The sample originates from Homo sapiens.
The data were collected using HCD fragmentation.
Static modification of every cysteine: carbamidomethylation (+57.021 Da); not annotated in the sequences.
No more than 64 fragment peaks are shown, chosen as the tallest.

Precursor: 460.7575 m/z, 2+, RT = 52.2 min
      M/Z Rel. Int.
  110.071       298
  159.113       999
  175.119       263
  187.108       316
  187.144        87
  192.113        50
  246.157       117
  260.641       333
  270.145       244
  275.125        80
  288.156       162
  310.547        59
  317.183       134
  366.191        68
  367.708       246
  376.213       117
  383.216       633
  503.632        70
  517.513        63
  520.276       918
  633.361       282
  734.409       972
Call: SVTLHHAR - secure
Modifications: none; Molecular formula: C39H65N15O11; Theoretical neutral mass: 919.4988 Da; Mass error: +1.8 ppm; Intensity explained: 93%; Cleavages seen: 6 of 7; Protein's organism: Homo sapiens; Measured neutral mass: 919.500 Da; Residues the ladder does not order: S1-V2
Peak labels: 110.071: imm. H, 159.113: a2, 175.119: y1, 187.108: b2, 246.157: y2, 260.641: y4++, 270.145: b3-H2O, 275.125: int(HH), 288.156: b3, 317.183: y5++, 366.191: y3-NH3, 367.708: y6++, 383.216: y3, 520.276: y4, 633.361: y5, 734.409: y6